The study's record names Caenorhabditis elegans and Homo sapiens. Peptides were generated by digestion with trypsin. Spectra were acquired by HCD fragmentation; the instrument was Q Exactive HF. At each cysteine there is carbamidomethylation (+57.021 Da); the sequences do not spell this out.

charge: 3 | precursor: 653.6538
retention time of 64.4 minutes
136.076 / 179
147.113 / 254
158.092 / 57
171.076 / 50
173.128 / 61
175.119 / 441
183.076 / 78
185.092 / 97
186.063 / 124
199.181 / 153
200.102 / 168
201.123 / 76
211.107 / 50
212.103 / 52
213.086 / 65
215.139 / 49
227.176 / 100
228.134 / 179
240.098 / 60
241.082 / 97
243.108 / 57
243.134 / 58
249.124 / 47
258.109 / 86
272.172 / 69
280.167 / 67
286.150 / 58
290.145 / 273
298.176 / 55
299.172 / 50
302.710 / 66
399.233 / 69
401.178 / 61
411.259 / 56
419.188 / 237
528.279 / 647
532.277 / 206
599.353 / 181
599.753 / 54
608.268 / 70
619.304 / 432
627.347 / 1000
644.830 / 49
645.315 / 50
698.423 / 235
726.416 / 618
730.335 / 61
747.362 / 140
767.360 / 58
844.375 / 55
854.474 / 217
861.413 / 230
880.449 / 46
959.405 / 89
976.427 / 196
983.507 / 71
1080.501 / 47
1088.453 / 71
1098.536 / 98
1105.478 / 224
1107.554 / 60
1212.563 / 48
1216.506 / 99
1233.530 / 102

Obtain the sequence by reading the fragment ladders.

The precursor ion (m/z 653.6538, charge 3+) has a neutral mass of 1957.940 Da.

y ions, from the C-terminus, starting at water plus a proton (19.018):
y1 175.119: +156.101 = R
y2 290.145: +115.026 = D
y3 419.188: +129.043 = E
y4 532.277: +113.089 = L/I
y5 619.304: +87.027 = S
y6 747.362: +128.058 = Q
y7 861.413: +114.051 = N
y8 976.427: +115.014 = D
y9 1105.478: +129.051 = E
y10 1233.530: +128.052 = Q
Subtract the last y ion from the whole peptide (MH+): 725.42 = an unassigned stretch

b ladder (N-terminus first), start = proton (1.007):
b2 286.150: +285.143 = a gap that fits E + R, or V + W (order open)
b3 399.233: +113.083 = L/I
b4 528.279: +129.046 = E
b5 627.347: +99.068 = V
b6 726.416: +99.069 = V
b7 854.474: +128.058 = Q
b8 983.507: +129.033 = E
b9 1098.536: +115.029 = D

Together the steps give (285.143 Da)LEVVQEDNQSLEDR, with each open stretch written as its mass. Leu and Ile weigh the same, so both are written L.

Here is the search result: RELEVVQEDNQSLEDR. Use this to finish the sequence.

285.143 = RE (calculated 285.144)
Peptide mass: 1957.934 Da (calculated).

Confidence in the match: near certain, 99%
Peaks accounted for:
y1	175.119
y2	290.145
y3	419.188
y4	532.277
y5	619.304
y6	747.362
y7	861.413
y8	976.427
y9	1105.478
y10	1233.530
b2	286.150
b3	399.233
b4	528.279
b5	627.347
b6	726.416
b7	854.474
b8	983.507
b9	1098.536
y1-NH3	158.092
y3-H2O	401.178
y6-NH3	730.335
y7-NH3	844.375
y8-NH3	959.405
y9-NH3	1088.453
y10-NH3	1216.506
y10-H2O 2+	608.268
a5	599.353
a6	698.423
int SL-CO	173.128
int SL	201.123
int EL-CO	215.139
int VQ	228.134
int QE-H2O	240.098
int NQ	243.108
int EL	243.134
int QE	258.109